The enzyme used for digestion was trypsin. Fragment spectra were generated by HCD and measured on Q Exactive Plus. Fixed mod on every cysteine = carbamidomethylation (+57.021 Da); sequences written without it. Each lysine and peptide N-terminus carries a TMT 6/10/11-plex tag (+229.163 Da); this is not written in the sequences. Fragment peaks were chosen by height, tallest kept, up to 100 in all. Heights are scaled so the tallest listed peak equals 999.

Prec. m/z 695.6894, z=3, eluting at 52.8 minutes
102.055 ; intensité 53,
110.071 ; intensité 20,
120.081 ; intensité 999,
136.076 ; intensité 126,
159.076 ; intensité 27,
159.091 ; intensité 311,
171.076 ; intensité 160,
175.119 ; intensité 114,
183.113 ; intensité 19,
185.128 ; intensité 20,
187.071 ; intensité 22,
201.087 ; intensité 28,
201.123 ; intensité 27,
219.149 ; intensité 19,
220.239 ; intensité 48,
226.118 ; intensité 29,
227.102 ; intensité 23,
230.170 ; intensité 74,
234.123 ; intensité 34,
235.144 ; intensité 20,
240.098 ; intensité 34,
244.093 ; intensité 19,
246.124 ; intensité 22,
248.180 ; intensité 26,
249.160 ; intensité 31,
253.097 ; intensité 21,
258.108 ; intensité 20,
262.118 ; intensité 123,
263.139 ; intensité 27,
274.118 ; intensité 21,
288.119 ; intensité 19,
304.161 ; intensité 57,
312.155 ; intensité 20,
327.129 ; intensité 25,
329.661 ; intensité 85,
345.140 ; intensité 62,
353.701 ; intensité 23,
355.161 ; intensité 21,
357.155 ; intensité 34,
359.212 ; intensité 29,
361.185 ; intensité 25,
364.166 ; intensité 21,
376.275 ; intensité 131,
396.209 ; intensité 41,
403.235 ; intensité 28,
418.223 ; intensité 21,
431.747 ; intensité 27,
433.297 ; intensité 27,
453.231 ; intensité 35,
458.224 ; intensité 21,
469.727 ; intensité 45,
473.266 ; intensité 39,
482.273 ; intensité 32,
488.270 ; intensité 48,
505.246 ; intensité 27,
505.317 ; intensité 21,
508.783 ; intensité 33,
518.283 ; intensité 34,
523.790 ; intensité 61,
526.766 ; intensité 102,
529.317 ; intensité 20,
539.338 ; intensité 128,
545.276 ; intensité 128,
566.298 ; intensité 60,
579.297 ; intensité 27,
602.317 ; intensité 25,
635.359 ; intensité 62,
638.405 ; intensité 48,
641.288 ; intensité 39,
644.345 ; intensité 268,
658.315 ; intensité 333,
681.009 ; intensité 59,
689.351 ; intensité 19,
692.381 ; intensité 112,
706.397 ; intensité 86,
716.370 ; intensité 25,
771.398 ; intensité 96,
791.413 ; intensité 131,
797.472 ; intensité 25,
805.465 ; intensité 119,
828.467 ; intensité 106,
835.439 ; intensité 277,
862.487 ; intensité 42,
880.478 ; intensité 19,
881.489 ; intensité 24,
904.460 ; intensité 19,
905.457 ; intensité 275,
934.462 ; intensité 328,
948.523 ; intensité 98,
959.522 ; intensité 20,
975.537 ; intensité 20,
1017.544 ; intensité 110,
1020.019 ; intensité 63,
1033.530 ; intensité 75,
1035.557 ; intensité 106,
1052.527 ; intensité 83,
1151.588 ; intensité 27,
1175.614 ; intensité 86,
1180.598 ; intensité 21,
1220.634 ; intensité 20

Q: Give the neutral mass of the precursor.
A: 2084.046 Da [(m/z − 1.00728) × 3].

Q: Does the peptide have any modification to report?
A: Yes, it has deamidation on N3.

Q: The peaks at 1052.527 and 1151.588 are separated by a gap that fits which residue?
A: The residue matching the gap of 99.061 is valine (V), residue mass 99.068.

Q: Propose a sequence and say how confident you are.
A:
1. EAN[Deamidated]VFNFVYLPQEER (98%)

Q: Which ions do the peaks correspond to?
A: 175.119 -> y1+, 304.161 -> y2+, 658.315 -> y5+, 329.661 -> y5++, 771.398 -> y6+, 934.462 -> y7+, 1033.530 -> y8+, 1180.598 -> y9+, 359.212 -> b1+, 545.276 -> b3+, 644.345 -> b4+, 791.413 -> b5+, 905.457 -> b6+, 1052.527 -> b7+, 1151.588 -> b8+, 641.288 -> y5-NH3+, 159.076 -> internal AN[Deamidated]-CO, 187.071 -> internal AN[Deamidated], 226.118 -> internal PQ, 234.123 -> internal FN-CO, 235.144 -> internal VY-CO, 240.098 -> internal QE-H2O, 258.108 -> internal QE, 262.118 -> internal FN, 263.139 -> internal VY, 355.161 -> internal PQE, 361.185 -> internal VFN, 102.055 -> Imm-E, 120.081 -> Imm-F, 136.076 -> Imm-Y, 230.170 -> tag ion

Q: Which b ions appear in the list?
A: b1, b3, b4, b5, b6, b7 and b8.

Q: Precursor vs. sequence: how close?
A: Referenced to the computed m/z of 695.6879, the error is +2.2 ppm.

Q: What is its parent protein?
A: VCBS repeat-containing protein (E8L03_15220, A0ABX6NKH0), residues 376 to 390; the same sequence is also encoded elsewhere (other genes: 1).

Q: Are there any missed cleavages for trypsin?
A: Zero.